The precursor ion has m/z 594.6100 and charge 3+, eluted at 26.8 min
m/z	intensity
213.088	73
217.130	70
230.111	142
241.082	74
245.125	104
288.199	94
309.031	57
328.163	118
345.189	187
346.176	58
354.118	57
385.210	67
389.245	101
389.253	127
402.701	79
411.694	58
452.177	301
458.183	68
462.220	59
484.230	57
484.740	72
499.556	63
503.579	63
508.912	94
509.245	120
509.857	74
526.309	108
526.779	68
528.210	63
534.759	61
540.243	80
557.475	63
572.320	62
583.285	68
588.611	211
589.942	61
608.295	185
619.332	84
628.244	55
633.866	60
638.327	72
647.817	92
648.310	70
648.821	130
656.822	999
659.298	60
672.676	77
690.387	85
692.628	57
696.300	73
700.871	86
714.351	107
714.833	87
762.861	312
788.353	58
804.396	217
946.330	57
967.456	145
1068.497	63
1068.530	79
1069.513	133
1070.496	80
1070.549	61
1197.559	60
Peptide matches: {"QEPDPFTYDYHTLR": "very high"}
Matched intensity: 58%
From protein: Phospholemman (Fxyd1, Q9Z239)
Protein positions: 24-37
Species: Mus musculus
Measured neutral mass: 1780.808 Da
Fragment ions:
| m/z | ion |
|---|---|
| 213.09 | int PD |
| 230.11 | a2+ |
| 241.08 | b2-NH3+ |
| 245.13 | int PF |
| 288.20 | y2+ |
| 328.16 | int PFT-H2O |
| 345.19 | y5++ |
| 346.18 | int PFT |
| 389.25 | y3+ |
| 402.70 | y6++ |
| 452.18 | b4-H2O+ |
| 484.23 | y7++ |
| 526.31 | y4+ |
| 534.76 | y8++ |
| 588.61 | precursor-H2O+++ |
| 608.30 | y9++ |
| 647.82 | y10-H2O++ |
| 648.31 | y10-NH3++ |
| 656.82 | y10++ |
| 696.30 | b6-H2O+ |
| 762.86 | y12++ |
| 804.40 | y6+ |
| 967.46 | y7+ |
| 1068.50 | y8+ |
| 1197.56 | y9-H2O+ |

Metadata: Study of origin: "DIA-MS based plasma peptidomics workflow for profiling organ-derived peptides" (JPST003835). Source species: Mus musculus. Sample details: material: plasma; extract: endogenous peptide extract. Keep in mind that nobody digested this sample with a protease before measuring it. MS/MS acquired on timsTOF HT.